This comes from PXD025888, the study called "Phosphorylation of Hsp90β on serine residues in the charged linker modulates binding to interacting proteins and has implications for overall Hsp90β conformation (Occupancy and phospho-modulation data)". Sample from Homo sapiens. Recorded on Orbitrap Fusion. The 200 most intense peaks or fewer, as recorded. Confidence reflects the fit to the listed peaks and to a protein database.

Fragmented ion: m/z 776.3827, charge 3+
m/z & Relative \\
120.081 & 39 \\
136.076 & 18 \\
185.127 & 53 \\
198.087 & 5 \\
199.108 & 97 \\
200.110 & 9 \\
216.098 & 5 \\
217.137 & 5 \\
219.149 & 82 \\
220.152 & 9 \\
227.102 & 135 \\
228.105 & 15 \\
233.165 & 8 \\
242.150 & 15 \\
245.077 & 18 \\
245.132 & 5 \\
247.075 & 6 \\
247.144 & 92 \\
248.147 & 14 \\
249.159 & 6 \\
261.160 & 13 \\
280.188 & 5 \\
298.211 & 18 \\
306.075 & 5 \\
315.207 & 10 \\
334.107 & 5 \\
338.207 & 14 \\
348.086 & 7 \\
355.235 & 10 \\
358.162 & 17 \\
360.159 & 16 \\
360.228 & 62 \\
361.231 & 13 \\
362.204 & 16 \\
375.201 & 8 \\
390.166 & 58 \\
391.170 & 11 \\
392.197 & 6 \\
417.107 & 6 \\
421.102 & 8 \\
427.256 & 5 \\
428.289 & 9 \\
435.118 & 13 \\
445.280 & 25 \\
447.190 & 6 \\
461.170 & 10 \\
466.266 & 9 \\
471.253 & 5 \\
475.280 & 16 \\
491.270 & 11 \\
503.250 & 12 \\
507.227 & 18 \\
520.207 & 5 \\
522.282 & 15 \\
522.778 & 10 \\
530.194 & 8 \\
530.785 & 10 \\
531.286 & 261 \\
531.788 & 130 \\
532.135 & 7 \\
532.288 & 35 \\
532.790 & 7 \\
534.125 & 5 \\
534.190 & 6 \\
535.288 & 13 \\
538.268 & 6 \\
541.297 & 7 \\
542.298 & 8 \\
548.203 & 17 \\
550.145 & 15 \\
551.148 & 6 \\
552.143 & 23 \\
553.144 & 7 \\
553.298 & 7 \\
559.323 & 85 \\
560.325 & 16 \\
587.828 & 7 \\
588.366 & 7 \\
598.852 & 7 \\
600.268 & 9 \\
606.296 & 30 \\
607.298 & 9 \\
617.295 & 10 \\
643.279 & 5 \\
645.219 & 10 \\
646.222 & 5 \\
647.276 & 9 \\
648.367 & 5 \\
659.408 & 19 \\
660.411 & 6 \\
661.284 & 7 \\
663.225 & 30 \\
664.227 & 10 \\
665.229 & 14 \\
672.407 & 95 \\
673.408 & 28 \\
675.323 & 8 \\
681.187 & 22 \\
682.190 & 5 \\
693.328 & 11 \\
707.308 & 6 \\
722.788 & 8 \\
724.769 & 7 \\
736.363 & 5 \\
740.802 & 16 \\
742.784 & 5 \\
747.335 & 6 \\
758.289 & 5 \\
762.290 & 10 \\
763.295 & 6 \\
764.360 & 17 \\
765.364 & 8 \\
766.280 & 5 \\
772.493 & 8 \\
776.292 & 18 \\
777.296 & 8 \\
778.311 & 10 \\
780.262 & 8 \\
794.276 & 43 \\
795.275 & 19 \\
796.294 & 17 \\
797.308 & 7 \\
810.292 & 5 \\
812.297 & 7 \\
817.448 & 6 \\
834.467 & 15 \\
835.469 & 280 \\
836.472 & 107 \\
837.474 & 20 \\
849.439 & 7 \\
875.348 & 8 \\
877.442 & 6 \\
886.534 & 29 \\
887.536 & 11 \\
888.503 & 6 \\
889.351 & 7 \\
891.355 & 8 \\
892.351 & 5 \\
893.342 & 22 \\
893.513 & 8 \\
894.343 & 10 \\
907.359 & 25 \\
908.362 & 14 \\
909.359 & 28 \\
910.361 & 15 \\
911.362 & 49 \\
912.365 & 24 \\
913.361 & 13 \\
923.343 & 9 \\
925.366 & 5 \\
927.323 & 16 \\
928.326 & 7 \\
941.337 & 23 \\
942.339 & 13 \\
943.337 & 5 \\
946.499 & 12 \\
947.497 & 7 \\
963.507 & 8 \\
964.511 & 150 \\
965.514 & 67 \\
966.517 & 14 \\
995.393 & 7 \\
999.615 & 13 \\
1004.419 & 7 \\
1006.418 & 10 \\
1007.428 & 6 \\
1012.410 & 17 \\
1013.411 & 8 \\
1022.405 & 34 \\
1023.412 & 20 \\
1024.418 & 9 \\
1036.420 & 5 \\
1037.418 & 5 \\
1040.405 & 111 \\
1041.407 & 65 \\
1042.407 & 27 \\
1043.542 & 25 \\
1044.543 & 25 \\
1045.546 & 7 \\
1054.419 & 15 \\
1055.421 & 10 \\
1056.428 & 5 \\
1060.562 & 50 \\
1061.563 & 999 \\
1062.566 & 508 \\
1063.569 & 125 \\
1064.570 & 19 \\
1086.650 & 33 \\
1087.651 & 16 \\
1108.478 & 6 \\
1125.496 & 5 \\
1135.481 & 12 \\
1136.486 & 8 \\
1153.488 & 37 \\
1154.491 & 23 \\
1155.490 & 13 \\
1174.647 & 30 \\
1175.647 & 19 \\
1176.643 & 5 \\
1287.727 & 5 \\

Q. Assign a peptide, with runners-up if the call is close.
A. VFIMDSCDELIPEYLNFIR[Label:13C(6)15N(4)] (almost certain, 99%)

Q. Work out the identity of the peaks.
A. 185.127 y1; 298.211 y2; 445.280 y3; 559.323 y4; 672.407 y5; 835.469 y6; 964.511 y7; 1061.563 y8; 531.286 y8++; 1174.647 y9; 587.828 y9++; 1287.727 y10; 247.144 b2; 360.228 b3; 491.270 b4; 606.296 b5; 693.328 b6; 911.362 b8; 1040.405 b9; 1153.488 b10; 542.298 y4-NH3; 946.499 y7-H2O; 522.282 y8-H2O++; 675.323 b6-H2O; 1135.481 b10-H2O; 219.149 a2; 1012.410 a9; 1125.496 a10; 199.108 int PE-CO; 217.137 int IM-CO; 227.102 int PE; 233.165 int FI-CO; 245.077 int DE; 245.132 int IM; 247.075 int MD; 261.160 int FI; 306.075 int DSC; 334.107 int MDS; 348.086 int CDE; 358.162 int DEL; 360.159 int IMD; 375.201 int LNF; 390.166 int PEY; 392.197 int FIM; 421.102 int DSCD; 435.118 int SCDE; 447.190 int IMDS; 461.170 int CDEL; 503.250 int IPEY; 507.227 int FIMD; 538.268 int YLNF; 617.295 int PEYLN; 764.360 int PEYLNF; 120.081 imm(F); 136.076 imm(Y); 200.110 int PE-CO isotope; 220.152 a2 isotope; 228.105 int PE isotope; 248.147 b2 isotope; 361.231 b3 isotope; 391.170 int PEY isotope; 522.778 y8-H2O++ isotope; 531.788 y8++ isotope; 532.288 y8++ 2nd isotope; 532.790 y8++ 3rd isotope; 560.325 y4 isotope; 607.298 b5 isotope; 673.408 y5 isotope; 765.364 int PEYLNF isotope; 836.472 y6 isotope; 837.474 y6 2nd isotope; 912.365 b8 isotope; 913.361 b8 2nd isotope; 947.497 y7-H2O isotope; 965.514 y7 isotope; 966.517 y7 2nd isotope; 1013.411 a9 isotope; 1041.407 b9 isotope; 1042.407 b9 2nd isotope; 1062.566 y8 isotope; 1063.569 y8 2nd isotope; 1064.570 y8 3rd isotope; 1136.486 b10-H2O isotope; 1154.491 b10 isotope; 1155.490 b10 2nd isotope; 1175.647 y9 isotope; 1176.643 y9 2nd isotope

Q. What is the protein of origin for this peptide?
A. Heat shock protein HSP 90-beta (HSP90AB1, P08238), residues 360 to 378.

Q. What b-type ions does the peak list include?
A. b2, b3, b4, b5, b6, b8, b9 and b10.

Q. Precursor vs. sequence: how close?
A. m/z (calc) = 776.3824; error = +0.4 ppm.